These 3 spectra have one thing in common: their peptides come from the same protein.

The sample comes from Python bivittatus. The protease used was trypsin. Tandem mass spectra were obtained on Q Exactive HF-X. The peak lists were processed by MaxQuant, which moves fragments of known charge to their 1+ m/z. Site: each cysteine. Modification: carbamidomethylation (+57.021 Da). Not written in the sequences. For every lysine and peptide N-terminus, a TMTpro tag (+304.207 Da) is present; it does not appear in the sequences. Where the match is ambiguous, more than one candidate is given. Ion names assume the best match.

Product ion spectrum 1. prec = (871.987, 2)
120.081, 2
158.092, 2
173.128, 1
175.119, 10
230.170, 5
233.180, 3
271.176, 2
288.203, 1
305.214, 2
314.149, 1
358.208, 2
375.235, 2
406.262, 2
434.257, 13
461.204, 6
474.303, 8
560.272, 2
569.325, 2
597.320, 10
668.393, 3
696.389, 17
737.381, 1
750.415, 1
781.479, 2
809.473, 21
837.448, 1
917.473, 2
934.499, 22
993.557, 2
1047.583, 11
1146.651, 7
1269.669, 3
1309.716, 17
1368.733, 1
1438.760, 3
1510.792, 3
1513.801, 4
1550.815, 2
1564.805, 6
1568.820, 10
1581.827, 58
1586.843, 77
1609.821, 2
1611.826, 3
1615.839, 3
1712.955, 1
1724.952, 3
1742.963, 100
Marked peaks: y1 +R at 175.119 | y2 +L at 288.203 | y3 +S at 375.235 | y4 +V at 474.303 | y6 +FE at 750.415 | y7 +S at 837.448 | y8 +P at 934.499 | y9 +L at 1047.583 | y10 +V at 1146.651 | y11 +Y at 1309.716 | b1 +E at 434.257 | b2 +Y at 597.320 | b3 +V at 696.389 | b4 +L at 809.473 | b6 +PS at 993.557 | b8 +FE at 1269.669 | b9 +V at 1368.733 | y1-NH3 at 158.092 | y2-NH3 at 271.176 | y3-NH3 at 358.208 | y8-NH3 at 917.473 | a1 at 406.262 | a2 at 569.325 | a3 at 668.393 | a4 at 781.479 | precursor at 1742.963 | internal PSFE at 461.204 | internal PSFEV at 560.272 | imm. F at 120.081 | whole tag at 305.214
Proposed peptides:
- EYVLPSFEVSLR	0.99

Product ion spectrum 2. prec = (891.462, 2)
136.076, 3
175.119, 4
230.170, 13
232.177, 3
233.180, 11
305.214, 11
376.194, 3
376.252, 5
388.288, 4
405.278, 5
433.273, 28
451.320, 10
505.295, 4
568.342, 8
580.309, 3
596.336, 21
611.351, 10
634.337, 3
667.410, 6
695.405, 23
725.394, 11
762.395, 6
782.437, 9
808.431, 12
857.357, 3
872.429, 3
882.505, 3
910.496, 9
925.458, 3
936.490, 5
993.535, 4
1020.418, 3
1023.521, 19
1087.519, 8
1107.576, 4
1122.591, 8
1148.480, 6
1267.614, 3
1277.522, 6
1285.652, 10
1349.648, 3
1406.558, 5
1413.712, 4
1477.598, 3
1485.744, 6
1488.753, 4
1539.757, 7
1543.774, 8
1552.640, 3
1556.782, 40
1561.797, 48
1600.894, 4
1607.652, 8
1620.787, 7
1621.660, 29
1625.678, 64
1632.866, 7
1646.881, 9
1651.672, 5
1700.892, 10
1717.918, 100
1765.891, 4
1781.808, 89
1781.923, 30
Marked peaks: y1 +K at 451.320 | y2 +C at 611.351 | y3 +N at 725.394 | y4 +M[Oxidation] at 872.429 | y6 +SQ at 1087.519 | y8 +YV at 1349.648 | b1 +Q at 433.273 | b2 +Y at 596.336 | b3 +V at 695.405 | b4 +S at 782.437 | b5 +Q at 910.496 | y4-CH4SO at 808.431 | y5-CH4SO at 936.490 | y6-CH4SO at 1023.521 | y7-CH4SO at 1122.591 | y8-CH4SO at 1285.652 | b6-CH4SO at 993.535 | b7-CH4SO at 1107.576 | b8-CH4SO at 1267.614 | a1 at 405.278 | a2 at 568.342 | a3 at 667.410 | a5 at 882.505 | precursor at 1781.923 | imm. Y at 136.076 | whole tag at 305.214
Proposed peptides:
- QYVSQM[Oxidation]NCK	0.99

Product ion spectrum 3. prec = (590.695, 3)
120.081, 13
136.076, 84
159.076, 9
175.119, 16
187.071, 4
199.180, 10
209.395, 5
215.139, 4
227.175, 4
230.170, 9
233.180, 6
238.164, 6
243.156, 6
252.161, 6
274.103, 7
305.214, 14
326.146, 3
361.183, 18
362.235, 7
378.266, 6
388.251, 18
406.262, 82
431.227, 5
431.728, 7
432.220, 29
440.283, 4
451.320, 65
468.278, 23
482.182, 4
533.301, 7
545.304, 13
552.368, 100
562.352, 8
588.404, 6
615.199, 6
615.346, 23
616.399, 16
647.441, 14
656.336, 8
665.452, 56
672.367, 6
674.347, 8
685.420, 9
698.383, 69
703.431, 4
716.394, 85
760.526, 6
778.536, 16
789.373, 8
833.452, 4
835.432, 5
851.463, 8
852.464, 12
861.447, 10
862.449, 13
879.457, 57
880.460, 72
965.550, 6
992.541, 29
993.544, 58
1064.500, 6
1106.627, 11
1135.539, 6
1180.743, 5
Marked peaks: y1 +K at 451.320 | y2 +T at 552.368 | y3 +L at 665.452 | y4 +I at 778.536 | b1 +Y at 468.278 | b2 +F at 615.346 | b3 +T at 716.394 | b4 +Y at 879.457 | b5 +L at 992.541 | y3-H2O at 647.441 | y4-H2O at 760.526 | b3-H2O at 698.383 | b4-H2O at 861.447 | a1 at 440.283 | a4 at 851.463 | internal LI-CO at 199.180 | internal LT at 215.139 | internal LI at 227.175 | imm. F at 120.081 | imm. Y at 136.076 | whole tag at 305.214
Proposed peptides:
- YFTYLILTK	0.99

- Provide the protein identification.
  Complement C3 (C3, A0A9F2KVZ1).